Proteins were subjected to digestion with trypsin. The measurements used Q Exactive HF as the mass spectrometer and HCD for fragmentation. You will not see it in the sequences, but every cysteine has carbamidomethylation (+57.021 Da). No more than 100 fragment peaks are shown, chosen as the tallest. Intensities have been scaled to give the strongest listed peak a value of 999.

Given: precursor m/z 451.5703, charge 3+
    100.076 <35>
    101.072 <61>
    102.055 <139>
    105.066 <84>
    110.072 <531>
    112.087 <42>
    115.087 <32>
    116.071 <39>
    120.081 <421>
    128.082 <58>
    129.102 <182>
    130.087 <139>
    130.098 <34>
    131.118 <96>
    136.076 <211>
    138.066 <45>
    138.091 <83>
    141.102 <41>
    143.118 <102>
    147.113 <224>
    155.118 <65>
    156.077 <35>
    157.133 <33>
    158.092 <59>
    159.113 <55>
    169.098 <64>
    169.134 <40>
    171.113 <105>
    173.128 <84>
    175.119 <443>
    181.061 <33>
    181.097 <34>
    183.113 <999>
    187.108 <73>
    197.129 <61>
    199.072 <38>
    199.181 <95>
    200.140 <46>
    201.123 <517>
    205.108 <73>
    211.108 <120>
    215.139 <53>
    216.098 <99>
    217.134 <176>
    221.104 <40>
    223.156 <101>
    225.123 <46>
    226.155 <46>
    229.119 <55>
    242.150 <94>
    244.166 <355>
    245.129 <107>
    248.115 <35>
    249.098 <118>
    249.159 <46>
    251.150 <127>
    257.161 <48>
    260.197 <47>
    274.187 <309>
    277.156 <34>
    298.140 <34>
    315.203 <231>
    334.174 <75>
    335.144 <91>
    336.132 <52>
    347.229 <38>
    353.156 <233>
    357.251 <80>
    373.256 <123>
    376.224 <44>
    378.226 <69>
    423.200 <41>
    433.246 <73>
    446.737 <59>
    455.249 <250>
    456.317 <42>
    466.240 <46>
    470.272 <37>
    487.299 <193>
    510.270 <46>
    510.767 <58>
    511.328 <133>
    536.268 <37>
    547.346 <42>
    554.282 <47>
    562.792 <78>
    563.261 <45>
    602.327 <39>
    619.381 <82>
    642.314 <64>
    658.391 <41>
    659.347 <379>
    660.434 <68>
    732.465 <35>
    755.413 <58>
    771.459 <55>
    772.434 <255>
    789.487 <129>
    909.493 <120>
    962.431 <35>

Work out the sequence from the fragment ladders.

In neutral form, the 3+ precursor at m/z 451.5703 has a mass of 1351.689 Da.

y series read C-terminus first; origin at water plus a proton (19.018):
y1 175.119: +156.101 = R
y2 274.187: +99.068 = V
y3 373.256: +99.069 = V
y4 487.299: +114.043 = N
y5 602.327: +115.028 = D
y6 659.347: +57.020 = G
y7 772.434: +113.087 = L/I
y8 909.493: +137.059 = H
Going from the last y ion to the whole peptide (MH+): 443.20 = a stretch of undetermined residues

Together the steps give (443.20 Da)HLGDNVVR, with each open stretch written as its mass. Each L may be isoleucine.

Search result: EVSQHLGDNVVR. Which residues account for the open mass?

443.20: EVSQ, 443.202 by calculation
Its calculated mass is 1351.684 Da, and the precursor gives 1351.689.

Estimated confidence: firm, 99%
Peak annotations:
| m/z | ion |
|---|---|
| 101.072 | Q immonium |
| 102.055 | a1+ |
| 110.072 | H immonium |
| 112.087 | R-NH3 immonium |
| 158.092 | y1-NH3+ |
| 175.119 | y1+ |
| 201.123 | a2+ |
| 211.108 | b2-H2O+ |
| 229.119 | b2+ |
| 257.161 | y2-NH3+ |
| 274.187 | y2+ |
| 298.140 | b3-H2O+ |
| 335.144 | internal SQH-H2O |
| 353.156 | internal SQH |
| 373.256 | y3+ |
| 423.200 | internal HLGD |
| 446.737 | y8-NH3++ |
| 455.249 | y8++ |
| 466.240 | internal SQHL |
| 470.272 | y4-NH3+ |
| 487.299 | y4+ |
| 510.270 | y9-H2O++ |
| 510.767 | y9-NH3++ |
| 554.282 | y10-NH3++ |
| 562.792 | y10++ |
| 563.261 | b5-H2O+ |
| 602.327 | y5+ |
| 659.347 | y6+ |
| 772.434 | y7+ |
| 909.493 | y8+ |
| 962.431 | b9-H2O+ |